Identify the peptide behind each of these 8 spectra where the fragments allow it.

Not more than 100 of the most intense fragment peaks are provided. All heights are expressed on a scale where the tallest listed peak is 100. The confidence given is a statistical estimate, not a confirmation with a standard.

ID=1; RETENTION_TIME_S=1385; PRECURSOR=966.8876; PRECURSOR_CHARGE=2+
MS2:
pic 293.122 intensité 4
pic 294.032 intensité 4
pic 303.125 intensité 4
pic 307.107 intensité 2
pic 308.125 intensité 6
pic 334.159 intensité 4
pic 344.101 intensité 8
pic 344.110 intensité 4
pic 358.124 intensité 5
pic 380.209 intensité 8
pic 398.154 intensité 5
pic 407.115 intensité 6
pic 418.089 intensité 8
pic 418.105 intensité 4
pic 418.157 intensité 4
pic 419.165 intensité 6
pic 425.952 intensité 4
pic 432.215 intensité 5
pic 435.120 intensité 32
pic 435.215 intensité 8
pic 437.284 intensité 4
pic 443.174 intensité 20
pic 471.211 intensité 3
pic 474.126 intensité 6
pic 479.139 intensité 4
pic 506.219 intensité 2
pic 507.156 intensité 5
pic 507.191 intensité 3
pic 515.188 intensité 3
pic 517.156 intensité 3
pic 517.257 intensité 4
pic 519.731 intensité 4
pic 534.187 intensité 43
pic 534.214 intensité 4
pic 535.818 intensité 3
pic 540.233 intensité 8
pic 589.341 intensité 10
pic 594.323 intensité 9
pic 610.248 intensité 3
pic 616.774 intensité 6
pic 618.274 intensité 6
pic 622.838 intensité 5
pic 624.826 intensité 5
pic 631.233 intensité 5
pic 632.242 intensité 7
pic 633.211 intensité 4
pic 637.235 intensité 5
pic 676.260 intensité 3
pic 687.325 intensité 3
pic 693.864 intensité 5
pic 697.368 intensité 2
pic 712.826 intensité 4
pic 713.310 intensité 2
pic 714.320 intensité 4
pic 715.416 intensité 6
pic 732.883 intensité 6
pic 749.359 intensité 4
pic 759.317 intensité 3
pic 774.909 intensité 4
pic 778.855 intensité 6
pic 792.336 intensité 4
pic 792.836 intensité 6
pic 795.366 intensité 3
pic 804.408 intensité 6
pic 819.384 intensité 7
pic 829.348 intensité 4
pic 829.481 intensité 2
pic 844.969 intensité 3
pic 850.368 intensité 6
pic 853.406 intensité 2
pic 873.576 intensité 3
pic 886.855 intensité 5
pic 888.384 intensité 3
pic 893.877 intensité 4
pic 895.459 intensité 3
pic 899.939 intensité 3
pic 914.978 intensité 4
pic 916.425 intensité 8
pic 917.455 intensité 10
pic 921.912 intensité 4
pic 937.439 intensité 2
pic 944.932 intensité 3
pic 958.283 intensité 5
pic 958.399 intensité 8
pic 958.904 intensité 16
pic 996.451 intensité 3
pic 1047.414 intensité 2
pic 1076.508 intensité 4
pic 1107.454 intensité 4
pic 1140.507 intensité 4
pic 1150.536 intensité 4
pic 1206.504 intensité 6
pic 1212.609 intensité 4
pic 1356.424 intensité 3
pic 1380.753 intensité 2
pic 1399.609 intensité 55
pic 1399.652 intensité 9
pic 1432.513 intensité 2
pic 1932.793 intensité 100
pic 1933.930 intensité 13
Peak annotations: y2 +C(cam)Q = 307.107 | y8 = 1047.414 | y12 = 1399.609 | y15^2 +NC(cam)V = 886.855 | b3 +C(cam)NC(cam) = 435.120 | b4 +V = 534.187 | b5 +P = 631.233 | b3-NH3 = 418.089 | b4-NH3 = 517.156 | a3 = 407.115
Candidate: C(cam)NC(cam)VPPGTYGNYDKC(cam)Q (very weak)
Observed mass: 1931.761 Da

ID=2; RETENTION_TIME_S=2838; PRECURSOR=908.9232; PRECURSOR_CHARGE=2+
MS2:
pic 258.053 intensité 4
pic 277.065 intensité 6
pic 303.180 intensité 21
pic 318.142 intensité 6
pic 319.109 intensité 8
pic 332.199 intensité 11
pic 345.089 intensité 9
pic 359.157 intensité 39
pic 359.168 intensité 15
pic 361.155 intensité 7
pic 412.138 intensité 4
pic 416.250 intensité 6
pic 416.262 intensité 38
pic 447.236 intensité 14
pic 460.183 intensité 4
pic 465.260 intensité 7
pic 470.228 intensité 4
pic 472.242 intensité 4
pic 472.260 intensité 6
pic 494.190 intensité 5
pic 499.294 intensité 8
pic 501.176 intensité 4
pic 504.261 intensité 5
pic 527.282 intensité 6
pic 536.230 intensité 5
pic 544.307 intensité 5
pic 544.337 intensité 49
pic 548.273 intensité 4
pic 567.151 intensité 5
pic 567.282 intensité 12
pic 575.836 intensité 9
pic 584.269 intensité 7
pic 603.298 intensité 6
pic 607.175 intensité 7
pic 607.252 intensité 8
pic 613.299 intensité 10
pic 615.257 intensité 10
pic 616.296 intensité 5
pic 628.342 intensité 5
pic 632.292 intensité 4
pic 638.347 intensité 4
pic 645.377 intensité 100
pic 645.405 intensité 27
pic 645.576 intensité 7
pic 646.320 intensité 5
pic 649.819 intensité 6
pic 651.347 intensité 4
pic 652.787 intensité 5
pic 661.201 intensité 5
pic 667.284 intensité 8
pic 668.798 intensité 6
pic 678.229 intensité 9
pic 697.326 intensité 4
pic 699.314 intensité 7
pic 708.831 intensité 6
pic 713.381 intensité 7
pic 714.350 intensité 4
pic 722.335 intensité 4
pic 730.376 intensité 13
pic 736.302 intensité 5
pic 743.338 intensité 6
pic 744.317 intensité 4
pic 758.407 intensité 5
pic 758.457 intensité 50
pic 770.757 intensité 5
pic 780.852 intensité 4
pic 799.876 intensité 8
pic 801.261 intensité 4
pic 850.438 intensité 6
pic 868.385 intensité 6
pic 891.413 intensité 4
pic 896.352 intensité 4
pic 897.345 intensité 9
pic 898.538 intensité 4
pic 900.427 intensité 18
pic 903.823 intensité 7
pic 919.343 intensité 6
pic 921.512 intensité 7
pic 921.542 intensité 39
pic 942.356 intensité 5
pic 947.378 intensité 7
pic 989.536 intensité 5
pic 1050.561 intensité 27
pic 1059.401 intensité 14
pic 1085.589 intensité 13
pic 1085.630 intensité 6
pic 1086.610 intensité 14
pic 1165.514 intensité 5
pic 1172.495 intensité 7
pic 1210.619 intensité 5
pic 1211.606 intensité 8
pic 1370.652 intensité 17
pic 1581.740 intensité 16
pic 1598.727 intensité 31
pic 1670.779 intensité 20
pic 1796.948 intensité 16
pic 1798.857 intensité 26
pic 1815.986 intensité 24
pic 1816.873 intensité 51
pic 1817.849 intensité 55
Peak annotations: y2 +RQ = 303.180 | y3 +L = 416.262 | y5 +TQ = 645.377 | y6 +I = 758.457 | y7 +Y = 921.512 | y8 +E = 1050.561 | y9 +C(cam) = 1210.619 | y10 +C(cam) = 1370.652 | y11^2 +D = 743.338 | y12 +L = 1598.727 | y12^2 = 799.876 | b3 +AFL = 332.199 | b5 +DC(cam) = 607.252 | b7 +C(cam)E = 896.352 | b8 +Y = 1059.401 | b9 +I = 1172.495 | b13 = 1670.779 | y5-NH3 = 628.342 | y12-NH3 = 1581.740 | p-NH3^2 = 900.427
Candidate: AFLDC(cam)C(cam)EYITQLRQ (very strong)
Modifications: carbamidomethylation on C5 and carbamidomethylation on C6 | Chemical formula: C78H121N21O25S2 | Bond coverage: 11 of 13 | Protein's organism: Bos taurus | Observed mass: 1815.832 Da | Specificity: one end was not made by the enzyme

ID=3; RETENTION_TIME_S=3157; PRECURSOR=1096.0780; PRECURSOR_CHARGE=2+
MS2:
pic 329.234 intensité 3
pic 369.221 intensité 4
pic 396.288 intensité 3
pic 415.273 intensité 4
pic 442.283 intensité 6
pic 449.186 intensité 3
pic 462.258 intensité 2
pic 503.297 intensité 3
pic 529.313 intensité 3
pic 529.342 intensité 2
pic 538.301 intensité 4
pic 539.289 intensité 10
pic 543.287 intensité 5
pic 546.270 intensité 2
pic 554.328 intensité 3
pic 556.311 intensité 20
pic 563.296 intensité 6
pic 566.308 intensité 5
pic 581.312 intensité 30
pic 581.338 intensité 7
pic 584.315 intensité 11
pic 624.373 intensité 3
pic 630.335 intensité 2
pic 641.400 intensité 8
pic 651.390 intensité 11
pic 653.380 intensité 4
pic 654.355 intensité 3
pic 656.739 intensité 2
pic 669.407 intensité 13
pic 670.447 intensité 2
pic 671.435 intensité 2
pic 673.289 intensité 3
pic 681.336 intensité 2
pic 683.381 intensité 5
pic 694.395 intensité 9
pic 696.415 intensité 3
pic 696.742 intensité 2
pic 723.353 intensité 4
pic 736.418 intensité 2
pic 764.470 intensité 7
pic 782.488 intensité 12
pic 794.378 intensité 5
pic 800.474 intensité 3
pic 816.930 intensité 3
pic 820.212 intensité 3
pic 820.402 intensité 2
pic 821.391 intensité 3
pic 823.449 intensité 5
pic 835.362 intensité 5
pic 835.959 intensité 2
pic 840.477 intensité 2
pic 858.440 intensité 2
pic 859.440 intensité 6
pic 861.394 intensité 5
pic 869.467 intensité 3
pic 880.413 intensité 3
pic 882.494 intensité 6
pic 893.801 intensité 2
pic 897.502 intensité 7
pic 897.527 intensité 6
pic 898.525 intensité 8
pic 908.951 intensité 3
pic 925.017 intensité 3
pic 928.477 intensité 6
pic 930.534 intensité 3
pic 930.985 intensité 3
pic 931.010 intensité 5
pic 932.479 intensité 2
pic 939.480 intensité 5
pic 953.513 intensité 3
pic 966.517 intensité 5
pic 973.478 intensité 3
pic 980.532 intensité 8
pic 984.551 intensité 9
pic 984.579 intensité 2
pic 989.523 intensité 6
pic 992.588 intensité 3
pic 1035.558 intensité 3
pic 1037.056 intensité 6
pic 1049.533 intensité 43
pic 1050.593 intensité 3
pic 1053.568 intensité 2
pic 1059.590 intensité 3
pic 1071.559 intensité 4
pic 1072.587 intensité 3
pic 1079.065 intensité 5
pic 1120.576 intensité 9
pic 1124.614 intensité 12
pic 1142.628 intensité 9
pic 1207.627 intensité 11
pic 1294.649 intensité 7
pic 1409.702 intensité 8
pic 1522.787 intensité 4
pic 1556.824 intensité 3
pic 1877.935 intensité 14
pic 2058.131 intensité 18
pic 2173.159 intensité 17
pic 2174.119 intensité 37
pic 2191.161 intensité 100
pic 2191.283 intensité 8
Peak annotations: y5 = 581.312 | y6 +L = 694.395 | y7 +E = 823.449 | y9 +PE = 1049.533 | y10 +A = 1120.576 | y11 +S = 1207.627 | y12 +S = 1294.649 | y17 = 1877.935 | y17^2 = 939.480 | b5 = 556.311 | b6 +L = 669.407 | b7 +L = 782.488 | b8 +D = 897.502 | b9 +S = 984.551 | b10 +S = 1071.559 | b11 +A = 1142.628 | y5-H2O = 563.296 | y19-NH3^2 = 1037.056 | b5-H2O = 538.301 | b5-NH3 = 539.289 | b6-H2O = 651.390 | b7-H2O = 764.470 | b9-H2O = 966.517 | b10-H2O = 1053.568 | b11-H2O = 1124.614 | p = 2191.161
Candidate: TLVQNLLDSSAPEELPNHLT (strong)
Modifications: none | Chemical formula: C95H155N25O34 | Bond coverage: 11 of 19 | Protein's organism: Arabidopsis thaliana | Observed mass: 2190.141 Da | Specificity: one end was not made by the enzyme

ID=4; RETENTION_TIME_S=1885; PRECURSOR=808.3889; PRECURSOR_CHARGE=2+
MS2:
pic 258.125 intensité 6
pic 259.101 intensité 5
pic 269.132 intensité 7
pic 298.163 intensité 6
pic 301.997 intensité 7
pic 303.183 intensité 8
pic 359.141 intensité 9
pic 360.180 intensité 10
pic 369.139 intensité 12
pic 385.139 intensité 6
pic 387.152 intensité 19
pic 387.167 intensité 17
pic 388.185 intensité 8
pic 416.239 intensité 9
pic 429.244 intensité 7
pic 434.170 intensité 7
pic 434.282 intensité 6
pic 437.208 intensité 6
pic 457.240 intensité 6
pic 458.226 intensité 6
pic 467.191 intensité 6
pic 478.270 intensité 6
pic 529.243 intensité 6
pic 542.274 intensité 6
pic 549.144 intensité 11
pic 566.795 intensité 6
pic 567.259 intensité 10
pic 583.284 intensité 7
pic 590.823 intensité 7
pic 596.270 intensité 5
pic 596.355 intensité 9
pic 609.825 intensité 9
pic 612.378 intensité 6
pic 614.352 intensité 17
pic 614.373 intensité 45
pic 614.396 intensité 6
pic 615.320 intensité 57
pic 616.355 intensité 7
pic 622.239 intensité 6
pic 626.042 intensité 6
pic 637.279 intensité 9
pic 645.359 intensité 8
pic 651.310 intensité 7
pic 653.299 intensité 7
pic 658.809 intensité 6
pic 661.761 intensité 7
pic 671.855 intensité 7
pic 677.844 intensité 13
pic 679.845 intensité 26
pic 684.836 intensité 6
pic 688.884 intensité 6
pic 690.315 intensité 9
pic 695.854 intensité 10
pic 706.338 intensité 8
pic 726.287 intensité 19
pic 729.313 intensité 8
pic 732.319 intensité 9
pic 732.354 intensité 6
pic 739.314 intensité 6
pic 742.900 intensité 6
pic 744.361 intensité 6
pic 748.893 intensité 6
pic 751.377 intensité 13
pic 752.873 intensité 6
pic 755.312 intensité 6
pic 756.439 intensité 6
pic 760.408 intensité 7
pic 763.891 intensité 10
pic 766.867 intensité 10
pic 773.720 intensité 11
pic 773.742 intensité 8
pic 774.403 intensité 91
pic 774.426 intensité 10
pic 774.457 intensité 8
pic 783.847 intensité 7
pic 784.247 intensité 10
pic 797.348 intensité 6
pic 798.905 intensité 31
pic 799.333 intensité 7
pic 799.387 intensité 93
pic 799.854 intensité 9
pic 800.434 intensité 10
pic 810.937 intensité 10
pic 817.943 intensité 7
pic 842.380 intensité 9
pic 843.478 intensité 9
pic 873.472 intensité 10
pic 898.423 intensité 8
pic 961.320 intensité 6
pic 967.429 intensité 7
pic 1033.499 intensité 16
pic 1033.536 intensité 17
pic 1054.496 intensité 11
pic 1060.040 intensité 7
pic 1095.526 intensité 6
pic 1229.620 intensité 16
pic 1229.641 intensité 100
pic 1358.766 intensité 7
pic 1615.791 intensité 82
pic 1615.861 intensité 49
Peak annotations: y2 +RQ = 303.183 | y5 +PTL = 614.352 | y6 +C(cam) = 774.403 | y7 +V = 873.472 | y8 +C(cam) = 1033.499 | y9^2 +V = 566.795 | y10 +P = 1229.620 | y10^2 = 615.320 | y11^2 +E = 679.845 | y12^2 +E = 744.361 | b3 +QEE = 387.152 | b5 +PV = 583.284 | b7 +C(cam)V = 842.380 | y5-H2O = 596.355 | b3-H2O = 369.139 | b4-NH3 = 467.191 | b6-NH3 = 726.287 | p-H2O^2 = 799.387 | p-NH3^2 = 799.854 | internal C(cam)PT = 359.141
Candidate: QEEPVC(cam)VC(cam)PTLRQ (very strong)
Modifications: carbamidomethylation on C6 and carbamidomethylation on C8 | Chemical formula: C66H110N20O23S2 | Bond coverage: 9 of 12 | Observed mass: 1614.763 Da | Specificity: one end was not made by the enzyme

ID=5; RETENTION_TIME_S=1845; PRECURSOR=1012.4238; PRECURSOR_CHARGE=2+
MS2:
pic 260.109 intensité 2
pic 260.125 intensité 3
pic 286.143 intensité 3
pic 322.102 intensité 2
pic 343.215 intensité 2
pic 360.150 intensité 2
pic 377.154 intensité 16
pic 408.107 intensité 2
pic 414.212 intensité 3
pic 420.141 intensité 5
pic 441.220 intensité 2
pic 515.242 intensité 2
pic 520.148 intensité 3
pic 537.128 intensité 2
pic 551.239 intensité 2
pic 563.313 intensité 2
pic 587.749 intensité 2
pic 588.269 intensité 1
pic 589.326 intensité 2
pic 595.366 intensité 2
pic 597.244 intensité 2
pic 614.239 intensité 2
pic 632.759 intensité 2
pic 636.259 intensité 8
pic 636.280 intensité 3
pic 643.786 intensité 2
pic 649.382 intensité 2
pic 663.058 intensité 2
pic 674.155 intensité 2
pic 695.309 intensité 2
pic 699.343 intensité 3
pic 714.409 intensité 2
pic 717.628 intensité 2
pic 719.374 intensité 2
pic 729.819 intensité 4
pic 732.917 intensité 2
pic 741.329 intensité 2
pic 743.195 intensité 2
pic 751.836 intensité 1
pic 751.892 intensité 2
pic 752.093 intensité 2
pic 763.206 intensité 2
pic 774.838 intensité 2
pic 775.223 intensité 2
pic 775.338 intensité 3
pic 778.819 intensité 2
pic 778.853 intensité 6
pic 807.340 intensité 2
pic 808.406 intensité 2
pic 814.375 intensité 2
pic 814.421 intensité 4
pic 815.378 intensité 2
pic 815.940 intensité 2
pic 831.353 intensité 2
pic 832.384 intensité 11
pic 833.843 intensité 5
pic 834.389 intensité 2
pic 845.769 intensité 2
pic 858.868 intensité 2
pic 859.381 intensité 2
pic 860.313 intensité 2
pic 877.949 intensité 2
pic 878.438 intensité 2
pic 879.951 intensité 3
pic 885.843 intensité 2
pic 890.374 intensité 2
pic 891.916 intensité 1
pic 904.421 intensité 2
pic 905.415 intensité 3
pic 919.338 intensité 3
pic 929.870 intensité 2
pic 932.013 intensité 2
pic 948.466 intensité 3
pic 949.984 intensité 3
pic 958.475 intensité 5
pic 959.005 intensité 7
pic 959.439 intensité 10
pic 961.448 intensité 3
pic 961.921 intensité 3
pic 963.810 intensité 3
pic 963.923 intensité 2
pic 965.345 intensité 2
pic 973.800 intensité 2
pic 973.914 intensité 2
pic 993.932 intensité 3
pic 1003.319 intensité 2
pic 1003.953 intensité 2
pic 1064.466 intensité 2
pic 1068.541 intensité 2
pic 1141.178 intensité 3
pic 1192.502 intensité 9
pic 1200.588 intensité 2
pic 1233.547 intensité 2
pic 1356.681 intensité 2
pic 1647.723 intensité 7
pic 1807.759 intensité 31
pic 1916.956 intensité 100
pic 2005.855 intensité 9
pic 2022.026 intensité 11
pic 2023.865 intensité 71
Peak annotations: y3 +C(cam)PT = 377.154 | y5 +C(cam)V = 636.259 | y7 +PV = 832.384 | b3 +C(cam)C(cam)S = 408.107 | b9 = 1192.502 | b13 = 1647.723 | b14 +C(cam) = 1807.759 | y7-H2O = 814.375 | b9-H2O^2 = 587.749 | p = 2023.865 | y7-H2O M+1 = 815.378
Candidate: C(cam)C(cam)SELRQEEPVC(cam)VC(cam)PT (weak)
Observed mass: 2022.833 Da

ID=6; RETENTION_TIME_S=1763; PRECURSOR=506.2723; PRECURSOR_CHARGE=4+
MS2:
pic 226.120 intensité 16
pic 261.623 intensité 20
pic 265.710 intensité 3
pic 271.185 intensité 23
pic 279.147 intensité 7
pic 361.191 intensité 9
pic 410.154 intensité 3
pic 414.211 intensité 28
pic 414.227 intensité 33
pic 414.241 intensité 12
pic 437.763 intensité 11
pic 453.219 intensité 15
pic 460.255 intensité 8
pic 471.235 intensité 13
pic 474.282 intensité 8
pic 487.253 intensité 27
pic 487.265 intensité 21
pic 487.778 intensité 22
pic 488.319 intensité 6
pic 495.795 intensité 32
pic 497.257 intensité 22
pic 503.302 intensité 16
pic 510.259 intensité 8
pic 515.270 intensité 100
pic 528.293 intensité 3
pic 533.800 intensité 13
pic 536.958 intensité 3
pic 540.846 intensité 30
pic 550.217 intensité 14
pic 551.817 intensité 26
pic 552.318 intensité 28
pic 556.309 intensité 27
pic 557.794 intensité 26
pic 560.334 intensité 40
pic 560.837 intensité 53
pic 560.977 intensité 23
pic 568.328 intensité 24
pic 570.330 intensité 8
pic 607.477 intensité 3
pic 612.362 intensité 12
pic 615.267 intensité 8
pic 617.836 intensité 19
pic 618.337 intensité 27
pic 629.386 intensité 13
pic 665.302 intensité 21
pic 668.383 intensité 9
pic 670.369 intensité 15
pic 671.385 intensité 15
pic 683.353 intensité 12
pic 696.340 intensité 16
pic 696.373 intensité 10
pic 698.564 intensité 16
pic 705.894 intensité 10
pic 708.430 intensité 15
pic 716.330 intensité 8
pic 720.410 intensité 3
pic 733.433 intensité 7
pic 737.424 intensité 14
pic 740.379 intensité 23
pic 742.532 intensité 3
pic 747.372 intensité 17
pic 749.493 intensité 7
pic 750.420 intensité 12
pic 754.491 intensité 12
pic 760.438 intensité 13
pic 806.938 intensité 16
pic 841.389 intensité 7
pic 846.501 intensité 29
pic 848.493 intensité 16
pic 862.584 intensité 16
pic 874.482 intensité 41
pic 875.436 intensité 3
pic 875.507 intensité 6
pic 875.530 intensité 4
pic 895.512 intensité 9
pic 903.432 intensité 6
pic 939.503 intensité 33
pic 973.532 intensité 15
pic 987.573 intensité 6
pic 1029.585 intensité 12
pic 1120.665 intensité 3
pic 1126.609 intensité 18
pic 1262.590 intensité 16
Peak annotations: y6 = 749.493 | y7 +I = 862.584 | y9^2 +PC(cam) = 560.334 | y11^2 +GY = 670.369 | y12^2 +A = 705.894 | y14^3 +TP = 536.958 | b3 +(cam)-RAE = 414.211 | b4 +T = 515.270 | b6 +PA = 683.353 | b7 +G = 740.379 | b8 +Y = 903.432 | y9-NH3^2 = 551.817 | b4-H2O = 497.257 | a4 = 487.265 | a8 = 875.436 | y9-NH3^2 M+1 = 552.318 | y9^2 M+1 = 560.837
Candidate: (cam)-RAETPAGYPC(cam)IRPIHVK (very weak); alternatively RAE(cam)TPAGYPC(cam)IRPIHVK (very weak)
The site of the modification is ambiguous.
Observed mass: 2021.060 Da

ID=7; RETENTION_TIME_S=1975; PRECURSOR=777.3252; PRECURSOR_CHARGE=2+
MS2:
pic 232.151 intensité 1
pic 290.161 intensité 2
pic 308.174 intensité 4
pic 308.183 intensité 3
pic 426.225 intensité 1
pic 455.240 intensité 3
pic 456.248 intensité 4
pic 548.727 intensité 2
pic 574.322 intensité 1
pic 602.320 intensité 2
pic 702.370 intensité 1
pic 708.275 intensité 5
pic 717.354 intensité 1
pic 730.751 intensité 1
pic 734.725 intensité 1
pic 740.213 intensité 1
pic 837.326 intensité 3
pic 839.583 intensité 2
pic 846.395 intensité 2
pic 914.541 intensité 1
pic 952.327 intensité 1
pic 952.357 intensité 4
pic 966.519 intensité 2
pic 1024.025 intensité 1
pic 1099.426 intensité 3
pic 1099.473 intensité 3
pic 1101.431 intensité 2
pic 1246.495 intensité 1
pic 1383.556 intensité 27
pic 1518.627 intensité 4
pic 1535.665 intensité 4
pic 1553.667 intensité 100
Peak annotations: y7 = 708.275 | y8 +E = 837.326 | y9 +D = 952.357 | y10 +F = 1099.426 | y11 +F = 1246.495 | y12 +H = 1383.556 | b3 +GIH = 308.174 | b4 +F = 455.240 | b5 +F = 602.320 | b6 +D = 717.354 | b7 +E = 846.395 | b3-H2O = 290.161 | a5 = 574.322 | p = 1553.667
Candidate: GIHFFDEGGSC(cam)N(deam)GR (moderate)
Observed mass: 1552.636 Da

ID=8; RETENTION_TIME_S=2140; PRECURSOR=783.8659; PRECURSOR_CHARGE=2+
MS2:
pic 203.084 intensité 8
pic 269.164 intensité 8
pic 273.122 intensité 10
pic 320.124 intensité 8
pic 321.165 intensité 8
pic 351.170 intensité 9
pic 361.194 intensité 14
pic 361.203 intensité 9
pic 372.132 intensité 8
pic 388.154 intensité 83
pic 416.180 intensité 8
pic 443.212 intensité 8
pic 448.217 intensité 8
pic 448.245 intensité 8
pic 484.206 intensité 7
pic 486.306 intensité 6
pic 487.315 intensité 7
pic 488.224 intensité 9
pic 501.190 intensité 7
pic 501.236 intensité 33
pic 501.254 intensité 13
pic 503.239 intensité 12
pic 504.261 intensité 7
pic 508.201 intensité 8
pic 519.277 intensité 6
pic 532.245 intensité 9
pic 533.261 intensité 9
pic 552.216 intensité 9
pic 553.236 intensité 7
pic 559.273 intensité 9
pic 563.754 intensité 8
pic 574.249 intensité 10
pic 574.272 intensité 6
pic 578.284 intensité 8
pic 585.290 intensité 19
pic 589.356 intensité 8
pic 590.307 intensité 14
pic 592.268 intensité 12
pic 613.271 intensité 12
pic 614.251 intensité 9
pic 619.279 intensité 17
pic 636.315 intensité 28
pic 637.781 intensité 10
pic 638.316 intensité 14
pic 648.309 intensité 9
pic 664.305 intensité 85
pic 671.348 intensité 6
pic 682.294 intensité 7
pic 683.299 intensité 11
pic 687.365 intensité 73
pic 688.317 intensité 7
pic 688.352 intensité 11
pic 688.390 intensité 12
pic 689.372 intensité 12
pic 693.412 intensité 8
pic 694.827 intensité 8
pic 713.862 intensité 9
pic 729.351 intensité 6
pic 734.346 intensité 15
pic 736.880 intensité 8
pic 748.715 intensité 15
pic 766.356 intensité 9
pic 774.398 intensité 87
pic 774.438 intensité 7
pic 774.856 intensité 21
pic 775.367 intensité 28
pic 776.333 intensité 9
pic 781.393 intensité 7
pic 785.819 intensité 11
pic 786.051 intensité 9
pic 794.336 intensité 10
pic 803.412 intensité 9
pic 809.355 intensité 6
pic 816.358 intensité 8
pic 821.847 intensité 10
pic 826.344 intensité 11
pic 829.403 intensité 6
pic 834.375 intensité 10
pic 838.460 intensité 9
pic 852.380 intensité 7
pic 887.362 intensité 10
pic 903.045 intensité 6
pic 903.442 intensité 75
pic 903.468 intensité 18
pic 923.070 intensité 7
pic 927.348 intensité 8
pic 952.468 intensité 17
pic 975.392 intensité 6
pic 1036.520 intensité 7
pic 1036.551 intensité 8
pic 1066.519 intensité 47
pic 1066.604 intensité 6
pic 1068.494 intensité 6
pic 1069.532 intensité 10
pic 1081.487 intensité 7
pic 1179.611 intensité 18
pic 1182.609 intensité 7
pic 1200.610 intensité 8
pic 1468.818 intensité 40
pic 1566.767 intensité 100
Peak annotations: y2 +WR = 361.194 | y4 +AS = 519.277 | y5 +A = 590.307 | y6 +P = 687.365 | y7 +S = 774.398 | y8 +E = 903.442 | y9 +Y = 1066.519 | y10 +L = 1179.611 | b3 +SNA = 273.122 | b4 +D = 388.154 | b5 +L = 501.236 | b6 +Y = 664.305 | y4-H2O = 501.254 | y8-H2O^2 = 443.212 | b5-NH3 = 484.206 | b7-NH3 = 776.333 | p-H2O^2 = 774.856 | p-NH3^2 = 775.367
Candidate: SNADLYESPAASWR (very strong)
Modifications: none | Chemical formula: C68H99N19O24 | Bond coverage: 9 of 13 | Observed mass: 1565.717 Da | Specificity: one end was not made by the enzyme

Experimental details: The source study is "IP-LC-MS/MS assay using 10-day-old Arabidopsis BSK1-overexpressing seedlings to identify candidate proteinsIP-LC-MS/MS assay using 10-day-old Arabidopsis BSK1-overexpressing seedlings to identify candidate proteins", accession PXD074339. The sample derives from Arabidopsis thaliana. Recorded for this sample: material: seedlings; time: 10 days; extract: anti-GFP immunoprecipitation. Digestion enzyme: trypsin. MS instrument: timsTOF Pro | fragmentation: CID.